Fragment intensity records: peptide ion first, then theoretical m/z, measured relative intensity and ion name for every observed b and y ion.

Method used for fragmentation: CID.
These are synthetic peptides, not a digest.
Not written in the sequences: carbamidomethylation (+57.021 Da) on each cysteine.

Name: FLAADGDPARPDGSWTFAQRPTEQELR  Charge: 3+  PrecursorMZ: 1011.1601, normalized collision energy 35
<pre>
288.203: 5 y2
332.197: 1 b3
388.201: 1 y6++
403.234: 1 b4
417.246: 1 y3
436.727: 1 y7++
514.778: 1 y8++
518.261: 1 b5
545.304: 7 y4
556.280: 1 b11++
575.282: 1 b6
578.807: 1 y9++
614.326: 2 y10++
642.304: 1 b13++
674.347: 2 y5
687.860: 2 y11++
690.309: 4 b7
738.384: 3 y12++
775.394: 8 y6
787.362: 1 b8
829.384: 2 b16++
831.423: 2 y13++
858.399: 2 b9
872.447: 16 y7
903.450: 100 y15++
938.437: 3 b18++
960.964: 2 y16++
1002.466: 11 b19++
1014.500: 4 b10
1028.548: 33 y8
1080.516: 7 b20++
1087.541: 1 y18++
1111.553: 1 b11
1156.607: 1 y9
1171.585: 14 y20++
1179.567: 3 b22++
1226.580: 34 b12
1227.644: 18 y10
1244.088: 6 b23++
1257.610: 1 y22++
1283.601: 1 b13
1308.117: 3 b24++
1350.642: 1 y24++
1370.634: 1 b14
1372.639: 36 b25++
1386.160: 1 y25++
1429.181: 7 b26++
1442.702: 1 y26++
1475.760: 1 y12
1556.713: 1 b15
1657.760: 1 b16
1661.839: 1 y13
1748.871: 1 y14
1804.829: 1 b17
1805.893: 1 y15
1875.866: 1 b18
</pre>

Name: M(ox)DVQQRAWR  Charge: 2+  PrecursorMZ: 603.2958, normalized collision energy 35
<pre>
175.119: 1 y1
263.070: 1 b2
294.672: 1 y4++
358.701: 1 y5++
361.198: 2 y2
362.138: 2 b3
387.682: 1 b6++
422.730: 2 y6++
423.200: 2 b7++
432.235: 3 y3
472.265: 100 y7++
490.197: 1 b4
516.240: 1 b8++
529.778: 4 y8++
588.336: 2 y4
618.255: 1 b5
716.395: 1 y5
774.356: 1 b6
844.454: 1 y6
845.393: 2 b7
943.522: 1 y7
1031.473: 5 b8
1058.549: 1 y8
</pre>

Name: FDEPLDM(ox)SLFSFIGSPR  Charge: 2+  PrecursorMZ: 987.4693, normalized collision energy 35
<pre>
359.204: 4 y3
392.145: 1 b3
416.225: 20 y4
489.198: 1 b4
512.285: 1 y9++
529.309: 12 y5
602.282: 2 b5
629.318: 1 y11++
676.378: 12 y6
686.832: 1 y12++
717.309: 7 b6
743.374: 1 y13++
763.410: 28 y7
791.900: 100 y14++
856.422: 9 y15++
864.344: 5 b7
910.478: 24 y8
913.935: 1 y16++
951.376: 3 b8
1023.562: 8 y9
1064.460: 8 b9
1110.594: 14 y10
1211.529: 13 b10
1257.630: 12 y11
1298.561: 5 b11
1372.657: 11 y12
1445.629: 4 b12
1485.741: 1 y13
1558.713: 13 b13
1582.793: 5 y14
1615.735: 4 b14
1702.767: 5 b15
1711.836: 1 y15
1799.820: 1 b16
</pre>

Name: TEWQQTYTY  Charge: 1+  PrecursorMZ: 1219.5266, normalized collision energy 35
<pre>
417.177: 6 b3
446.192: 1 y3
545.235: 8 b4
547.240: 1 y4
673.294: 27 b5
675.298: 12 y5
774.342: 38 b6
803.357: 8 y6
937.405: 100 b7
989.436: 25 y7
1038.453: 76 b8
1118.479: 1 y8
</pre>

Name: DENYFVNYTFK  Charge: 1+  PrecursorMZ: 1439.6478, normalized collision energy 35
<pre>
522.183: 14 b4
558.292: 29 y4
669.251: 20 b5
672.335: 93 y5
768.320: 16 b6
771.404: 54 y6
882.363: 16 b7
918.472: 46 y7
1045.426: 54 b8
1081.535: 33 y8
1146.474: 23 b9
1195.578: 61 y9
1293.542: 10 b10
1324.621: 100 y10
</pre>

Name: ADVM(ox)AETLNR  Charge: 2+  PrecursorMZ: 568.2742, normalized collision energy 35
<pre>
175.119: 2 y1
187.071: 1 b2
286.140: 10 b3
289.162: 20 y2
352.190: 1 y6++
402.246: 18 y3
425.708: 19 y7++
433.175: 31 b4
475.242: 100 y8++
503.294: 41 y4
504.212: 29 b5
532.756: 4 y9++
632.336: 45 y5
633.255: 33 b6
703.373: 86 y6
734.303: 8 b7
847.387: 12 b8
850.409: 39 y7
949.477: 4 y8
961.430: 5 b9
1064.504: 1 y9
</pre>

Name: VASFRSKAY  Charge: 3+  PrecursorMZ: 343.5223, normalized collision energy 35
<pre>
171.113: 9 b2
182.081: 1 y1
191.110: 1 y3++
253.118: 1 y2
258.145: 1 b3
281.161: 1 b5++
312.677: 1 y5++
324.677: 1 b6++
381.213: 1 y3
386.211: 1 y6++
388.724: 1 b7++
405.213: 1 b4
465.246: 100 y8++
468.245: 1 y4
561.314: 1 b5
624.346: 1 y5
648.346: 1 b6
771.415: 1 y6
858.447: 1 y7
</pre>

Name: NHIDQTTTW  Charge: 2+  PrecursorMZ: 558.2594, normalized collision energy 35
<pre>
205.097: 49 y1
252.109: 2 b2
306.145: 52 y2
355.167: 1 b6++
365.193: 2 b3
405.691: 1 b7++
407.193: 9 y3
456.215: 8 b8++
480.220: 4 b4
501.238: 1 y8++
508.240: 13 y4
608.279: 17 b5
636.299: 2 y5
709.326: 17 b6
751.326: 2 y6
810.374: 52 b7
864.410: 2 y7
911.422: 100 b8
</pre>

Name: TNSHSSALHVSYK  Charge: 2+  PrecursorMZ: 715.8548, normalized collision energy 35
<pre>
216.098: 4 b2
310.176: 10 y2
343.149: 10 b7++
397.208: 79 y3
440.189: 25 b4
468.220: 10 b9++
496.264: 52 y9++
496.277: 52 y4
527.221: 30 b5
561.270: 27 b11++
564.793: 21 y10++
608.309: 86 y11++
614.253: 8 b6
633.336: 86 y5
642.802: 31 b12++
665.331: 19 y12++
685.290: 49 b7
746.420: 28 y6
798.374: 24 b8
817.457: 15 y7
904.489: 50 y8
935.433: 49 b9
991.521: 100 y9
1034.501: 65 b10
1121.533: 19 b11
1128.580: 26 y10
1215.612: 16 y11
1284.597: 15 b12
</pre>

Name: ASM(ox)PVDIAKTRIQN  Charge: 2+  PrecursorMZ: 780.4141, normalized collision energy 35
<pre>
306.112: 14 b3
502.233: 4 b5
530.305: 21 y4
593.816: 7 b11++
617.260: 14 b6
627.862: 100 y11++
631.352: 53 y5
650.358: 6 b12++
701.380: 26 y12++
714.387: 69 b13++
730.344: 23 b7
744.896: 9 y13++
759.447: 47 y6
801.381: 3 b8
830.484: 54 y7
943.568: 45 y8
1058.595: 19 y9
1186.625: 10 b11
1254.716: 33 y11
</pre>

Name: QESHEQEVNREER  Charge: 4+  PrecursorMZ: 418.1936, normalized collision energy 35
<pre>
152.584: 1 y2++
175.119: 11 y1
197.107: 1 y4+++
217.106: 1 y3++
235.121: 1 y5+++
258.108: 4 b2
268.144: 2 y6+++
295.156: 5 y4++
304.162: 19 y2
306.125: 3 b5++
311.158: 4 y7+++
345.140: 3 b3
352.178: 53 y5++
370.154: 8 b6++
396.858: 16 y9+++
401.712: 49 y6++
433.204: 4 y3
434.675: 5 b7++
442.545: 11 y10+++
456.204: 4 b11+++
466.233: 75 y7++
471.555: 100 y11+++
482.199: 6 b4
484.209: 2 b8++
499.218: 11 b12+++
514.569: 11 y12+++
530.263: 67 y8++
541.231: 1 b9++
589.305: 1 y4
594.784: 33 y9++
611.242: 6 b5
619.281: 1 b10++
663.313: 1 y10++
703.348: 1 y5
706.829: 1 y11++
739.301: 1 b6
748.324: 1 b12++
</pre>